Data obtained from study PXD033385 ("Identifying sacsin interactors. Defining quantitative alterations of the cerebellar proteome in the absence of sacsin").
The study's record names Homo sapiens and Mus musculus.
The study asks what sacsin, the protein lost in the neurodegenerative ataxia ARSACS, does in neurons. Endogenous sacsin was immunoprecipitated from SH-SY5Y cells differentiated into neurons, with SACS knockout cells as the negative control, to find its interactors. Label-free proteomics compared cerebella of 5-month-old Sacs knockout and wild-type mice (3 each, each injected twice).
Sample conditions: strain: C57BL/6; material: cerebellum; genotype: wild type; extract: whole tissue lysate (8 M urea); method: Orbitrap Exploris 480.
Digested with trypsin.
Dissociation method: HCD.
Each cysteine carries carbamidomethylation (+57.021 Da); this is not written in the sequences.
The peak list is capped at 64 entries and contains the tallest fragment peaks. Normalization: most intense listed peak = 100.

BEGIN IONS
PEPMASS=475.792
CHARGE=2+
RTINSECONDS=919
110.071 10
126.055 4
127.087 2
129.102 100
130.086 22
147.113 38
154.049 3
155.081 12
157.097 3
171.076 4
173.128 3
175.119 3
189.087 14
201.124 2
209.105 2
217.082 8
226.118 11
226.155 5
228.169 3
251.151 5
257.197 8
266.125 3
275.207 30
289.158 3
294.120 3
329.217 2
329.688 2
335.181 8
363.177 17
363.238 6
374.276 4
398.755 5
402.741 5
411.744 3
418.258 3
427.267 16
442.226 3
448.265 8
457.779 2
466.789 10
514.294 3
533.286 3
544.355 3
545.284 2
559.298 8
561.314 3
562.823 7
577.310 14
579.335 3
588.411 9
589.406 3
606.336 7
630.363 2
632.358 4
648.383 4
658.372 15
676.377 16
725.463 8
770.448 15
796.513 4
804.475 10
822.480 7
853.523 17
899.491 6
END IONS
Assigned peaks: 110.071 = immonium H, 127.087 = a2, 129.102 = y1-H2O, 130.086 = y1-NH3, 147.113 = y1, 155.081 = b2, 173.128 = int(TV-CO), 201.124 = int(TV), 209.105 = int(AH), 226.118 = b3, 228.169 = int(VK), 251.151 = int(HL), 257.197 = y2-H2O, 266.125 = int(GAH), 275.207 = y2, 289.158 = b6++, 329.217 = int(TVK), 329.688 = b7-H2O++, 335.181 = a4, 363.177 = b4, 363.238 = y6++, 374.276 = y3, 398.755 = y7++, 402.741 = b8++, 418.258 = y8-H2O++, 427.267 = y8++, 466.789 = precursor-H2O++, 559.298 = b6-H2O, 577.310 = b6, 588.411 = y5, 648.383 = a7, 658.372 = b7-H2O, 676.377 = b7, 725.463 = y6, 804.475 = b8, 853.523 = y8
Best candidate: PGAHLTVKK (prob. 0.99)
Calculated mass: 949.5709 Da | Bond coverage: 7 of 8 | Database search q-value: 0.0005 | Measured neutral mass: 949.569 Da | Stretches of unproven order: L5-T6